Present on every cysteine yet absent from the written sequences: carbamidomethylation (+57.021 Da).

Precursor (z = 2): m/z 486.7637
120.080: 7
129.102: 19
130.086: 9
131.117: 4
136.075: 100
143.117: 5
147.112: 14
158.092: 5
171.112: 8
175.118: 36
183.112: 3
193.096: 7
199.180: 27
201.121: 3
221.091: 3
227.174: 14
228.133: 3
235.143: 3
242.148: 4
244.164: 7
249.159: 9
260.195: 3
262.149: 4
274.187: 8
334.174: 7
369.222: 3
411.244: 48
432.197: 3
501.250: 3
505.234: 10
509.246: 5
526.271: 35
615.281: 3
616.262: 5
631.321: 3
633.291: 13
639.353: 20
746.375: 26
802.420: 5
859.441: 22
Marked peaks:
y1: 175.118
y2: 274.187
y3: 411.244
y4: 526.271
y5: 639.353
y6: 802.420
y7: 859.441
b2: 171.112
b3: 334.174
y1-NH3: 158.092
y4-NH3: 509.246
a2: 143.117
GY-CO internal: 193.096
GY internal: 221.091
imm. Y: 136.075
What it could be:
#1 LGYLN(deam)HVR, probability 99%
Modifications: deamidation on N5; Calculated mass: 971.5189 Da; Matched intensity: 61%; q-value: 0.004; Observed mass: 971.513 Da; Residues the ladder does not order: none

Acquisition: Source organism: Mus musculus. Sample conditions: material: male germ cells; fraction: fraction 2. The proteins had been digested by trypsin. Spectra were recorded on Q Exactive HF using HCD fragmentation.